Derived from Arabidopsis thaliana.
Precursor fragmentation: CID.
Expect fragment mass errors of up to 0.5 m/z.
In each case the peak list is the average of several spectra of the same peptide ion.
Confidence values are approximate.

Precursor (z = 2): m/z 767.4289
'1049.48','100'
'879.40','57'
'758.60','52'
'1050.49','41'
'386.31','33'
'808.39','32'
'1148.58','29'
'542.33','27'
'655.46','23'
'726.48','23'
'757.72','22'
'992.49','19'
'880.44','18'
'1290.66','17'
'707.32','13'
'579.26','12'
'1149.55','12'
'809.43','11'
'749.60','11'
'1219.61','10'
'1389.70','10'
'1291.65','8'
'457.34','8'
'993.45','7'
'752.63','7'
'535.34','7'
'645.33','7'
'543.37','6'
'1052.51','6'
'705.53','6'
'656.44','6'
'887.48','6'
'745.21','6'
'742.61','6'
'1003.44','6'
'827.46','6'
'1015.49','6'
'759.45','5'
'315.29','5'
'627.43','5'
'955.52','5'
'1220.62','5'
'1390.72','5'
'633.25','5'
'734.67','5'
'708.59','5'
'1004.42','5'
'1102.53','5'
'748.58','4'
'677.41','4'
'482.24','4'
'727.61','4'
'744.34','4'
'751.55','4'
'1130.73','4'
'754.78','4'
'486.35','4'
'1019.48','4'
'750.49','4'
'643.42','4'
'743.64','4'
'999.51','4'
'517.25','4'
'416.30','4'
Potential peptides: {"[iTRAQ4plex]-VAAVGIATQFQER": "99%"}
Chemical formula: C65[13C]3H112N19[15N]O20
Cleavages seen: 10 of 12
Taxon: Arabidopsis thaliana
Residues whose order the peaks leave open: Q11-R13
Fragment matches: 315.29 is b2 | 386.31 is b3 | 457.34 is a4 | 542.33 is b5 | 543.37 is b5 iso1 | 579.26 is y4 | 627.43 is a6 | 655.46 is b6 | 656.44 is b6 iso1 | 707.32 is y5 | 726.48 is b7 | 727.61 is b7 iso1 | 758.60 is prec-H2O++ | 808.39 is y6 | 809.43 is y6 iso1 | 827.46 is b8 | 879.40 is y7 | 880.44 is y7 iso1 | 955.52 is b9 | 992.49 is y8 | 993.45 is y8 iso1 | 1049.48 is y9 | 1050.49 is y9 iso1 | 1102.53 is b10 | 1148.58 is y10 | 1149.55 is y10 iso1 | 1219.61 is y11 | 1220.62 is y11 iso1 | 1290.66 is y12 | 1291.65 is y12 iso1